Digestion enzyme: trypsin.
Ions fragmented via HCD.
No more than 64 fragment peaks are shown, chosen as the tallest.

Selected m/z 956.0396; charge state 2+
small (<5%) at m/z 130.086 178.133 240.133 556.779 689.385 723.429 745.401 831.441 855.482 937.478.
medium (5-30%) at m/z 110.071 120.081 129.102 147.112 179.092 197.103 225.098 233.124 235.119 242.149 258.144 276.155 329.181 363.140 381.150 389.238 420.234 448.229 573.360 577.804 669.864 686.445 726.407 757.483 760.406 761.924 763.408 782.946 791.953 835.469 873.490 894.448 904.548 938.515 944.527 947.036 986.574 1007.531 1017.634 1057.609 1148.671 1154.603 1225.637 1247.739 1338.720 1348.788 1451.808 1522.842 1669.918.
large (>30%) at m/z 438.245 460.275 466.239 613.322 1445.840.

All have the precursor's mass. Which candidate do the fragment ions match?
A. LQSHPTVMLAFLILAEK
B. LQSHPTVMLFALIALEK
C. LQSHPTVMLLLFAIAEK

Choice B, LQSHPTVMLFALIALEK. Matched b and y fragment ions: 28 for A, 33 for B and 22 for C.

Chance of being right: 99%
Assigned peaks: Imm-H 110.07; Imm-F 120.08; y1-H2O+ 129.10; y1-NH3+ 130.09; y1+ 147.11; internal SH-CO 197.10; internal SH 225.10; internal HP 235.12; b2+ 242.15; y2-H2O+ 258.14; y2+ 276.16; b3+ 329.18; y3+ 389.24; a4+ 438.25; b4-H2O+ 448.23; y4+ 460.28; b4+ 466.24; y5+ 573.36; b10++ 577.80; b11++ 613.32; b12++ 669.86; y6+ 686.45; y13++ 723.43; b13++ 726.41; b7-H2O+ 745.40; y7+ 757.48; b14++ 761.92; b7+ 763.41; y14-H2O++ 782.95; y14++ 791.95; y15++ 835.47; b8+ 894.45; y8+ 904.55; precursor-H2O++ 947.04; b9+ 1007.53; y9+ 1017.63; y10+ 1148.67; b10+ 1154.60; b11+ 1225.64; y11+ 1247.74; b12+ 1338.72; y12+ 1348.79; y13+ 1445.84; b13+ 1451.81; b14+ 1522.84; y15+ 1669.92